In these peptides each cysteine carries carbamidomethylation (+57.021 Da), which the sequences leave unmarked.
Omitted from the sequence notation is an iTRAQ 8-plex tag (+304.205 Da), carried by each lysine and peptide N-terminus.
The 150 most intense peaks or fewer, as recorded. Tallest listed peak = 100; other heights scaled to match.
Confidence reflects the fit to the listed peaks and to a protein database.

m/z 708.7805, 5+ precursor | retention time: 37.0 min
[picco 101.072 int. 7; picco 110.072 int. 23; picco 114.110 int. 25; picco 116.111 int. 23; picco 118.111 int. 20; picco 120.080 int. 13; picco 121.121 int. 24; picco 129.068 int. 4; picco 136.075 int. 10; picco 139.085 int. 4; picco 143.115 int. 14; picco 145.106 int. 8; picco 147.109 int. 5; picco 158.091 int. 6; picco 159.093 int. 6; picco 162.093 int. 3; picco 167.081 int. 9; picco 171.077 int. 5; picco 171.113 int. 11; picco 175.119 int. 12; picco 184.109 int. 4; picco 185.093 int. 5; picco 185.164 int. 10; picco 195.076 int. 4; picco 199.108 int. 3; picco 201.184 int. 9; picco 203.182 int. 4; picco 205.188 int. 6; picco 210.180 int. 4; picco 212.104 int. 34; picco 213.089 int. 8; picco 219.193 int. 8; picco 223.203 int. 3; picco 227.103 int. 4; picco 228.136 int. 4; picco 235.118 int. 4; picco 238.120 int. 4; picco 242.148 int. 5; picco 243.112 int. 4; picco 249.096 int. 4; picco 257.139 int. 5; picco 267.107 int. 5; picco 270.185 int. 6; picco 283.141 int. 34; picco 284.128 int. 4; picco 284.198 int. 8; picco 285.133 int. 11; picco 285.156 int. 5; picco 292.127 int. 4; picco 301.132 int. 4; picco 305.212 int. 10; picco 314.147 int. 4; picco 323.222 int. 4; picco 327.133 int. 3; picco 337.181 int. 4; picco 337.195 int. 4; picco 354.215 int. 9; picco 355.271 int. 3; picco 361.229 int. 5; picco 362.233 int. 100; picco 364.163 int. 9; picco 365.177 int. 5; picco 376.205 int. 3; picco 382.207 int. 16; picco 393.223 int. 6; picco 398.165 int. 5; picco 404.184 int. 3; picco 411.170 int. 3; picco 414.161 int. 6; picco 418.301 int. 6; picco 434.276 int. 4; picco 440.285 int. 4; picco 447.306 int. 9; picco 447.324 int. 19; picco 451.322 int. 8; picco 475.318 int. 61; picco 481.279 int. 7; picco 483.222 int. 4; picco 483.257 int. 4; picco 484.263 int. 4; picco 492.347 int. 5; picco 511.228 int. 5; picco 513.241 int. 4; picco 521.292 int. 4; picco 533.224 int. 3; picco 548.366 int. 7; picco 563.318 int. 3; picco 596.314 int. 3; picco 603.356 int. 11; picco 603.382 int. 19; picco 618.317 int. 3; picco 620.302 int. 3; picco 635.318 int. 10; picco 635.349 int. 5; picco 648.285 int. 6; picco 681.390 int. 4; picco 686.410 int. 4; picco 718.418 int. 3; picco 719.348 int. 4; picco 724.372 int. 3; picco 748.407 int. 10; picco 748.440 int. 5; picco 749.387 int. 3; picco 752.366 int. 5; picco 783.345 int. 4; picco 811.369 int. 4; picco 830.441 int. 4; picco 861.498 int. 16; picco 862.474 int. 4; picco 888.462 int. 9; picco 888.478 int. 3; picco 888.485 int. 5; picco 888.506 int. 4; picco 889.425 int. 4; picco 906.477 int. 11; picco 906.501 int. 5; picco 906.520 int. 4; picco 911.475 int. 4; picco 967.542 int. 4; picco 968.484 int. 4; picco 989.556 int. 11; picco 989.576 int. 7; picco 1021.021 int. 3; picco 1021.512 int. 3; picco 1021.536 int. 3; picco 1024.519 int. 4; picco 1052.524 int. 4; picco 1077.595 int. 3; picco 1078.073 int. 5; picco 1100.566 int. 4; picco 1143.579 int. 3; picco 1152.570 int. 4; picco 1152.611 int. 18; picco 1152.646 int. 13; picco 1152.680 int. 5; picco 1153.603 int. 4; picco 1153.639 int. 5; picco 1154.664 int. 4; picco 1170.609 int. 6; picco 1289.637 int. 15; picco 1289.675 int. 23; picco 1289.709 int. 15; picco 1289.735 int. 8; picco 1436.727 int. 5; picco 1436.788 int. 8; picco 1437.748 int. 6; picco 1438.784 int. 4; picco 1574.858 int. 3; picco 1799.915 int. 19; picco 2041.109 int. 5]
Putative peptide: GIQTSDPNAVVIGLAPEHFHYQILNQAFR [99%]
Modifications: only the fixed ones
Elemental formula: C154[13C]7H247N44[15N]O45
Theoretical neutral mass: 3538.8628 Da
Mass error: +0.9 ppm
Bond coverage: 15 of 28
Species: Felis catus
Observed mass: 3538.866 Da
Order not shown by the fragments: T4-D6, P7-I12, G13-A15, P16-H18, N25-Q26, A27-F28
Matched peaks: b1+ = 362.233, b2+ = 475.318, int(PN) = 212.104, int(PNA) = 283.141, reporter = 114.110, reporter = 121.121, y10+ = 1289.675, reporter = 116.111, imm H = 110.072, reporter = 118.111, b3+ = 603.382, y14+ = 1799.915, a2+ = 447.324, y9+ = 1152.611, y7+ = 861.498, int(PNAV) = 382.207, y1+ = 175.119, b6+ = 906.477, y8+ = 989.556, int(AV) = 171.113, int(HF) = 285.133, y6+ = 748.407, imm Y = 136.075, whole tag = 305.212, y5+ = 635.318, b6-H2O+ = 888.462, int(PEH) = 364.163, int(IGL) = 284.198, int(DP) = 213.089, int(PNAVV) = 481.279, int(PEHFH) = 648.285, b9-H2O+ = 1170.609, y1-NH3+ = 158.091, int(SDPN) = 414.161, y3+ = 393.223, int(PEHF) = 511.228, int(EH) = 267.107, int(NAV) = 285.156, int(DPNA) = 398.165, int(HF-CO) = 257.139, y11+ = 1436.727, int(IQ) = 242.148, int(DP-CO) = 185.093, int(YQ) = 292.127, int(PN-CO) = 184.109, int(HY) = 301.132, int(NQA) = 314.147, b8-NH3+ = 1100.566, int(PE) = 227.103, int(EH-H2O) = 249.096, b4-H2O+ = 686.410, y17++ = 1021.021, int(PE-CO) = 199.108

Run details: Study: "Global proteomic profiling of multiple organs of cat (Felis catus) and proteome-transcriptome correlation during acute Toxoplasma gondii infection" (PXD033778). Species sampled: Felis catus. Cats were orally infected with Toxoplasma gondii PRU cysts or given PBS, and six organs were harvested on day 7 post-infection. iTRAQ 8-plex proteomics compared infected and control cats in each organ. Sample conditions: time: 7 days post-infection. The proteins had been digested by trypsin. The mass spectrometer was TripleTOF 5600.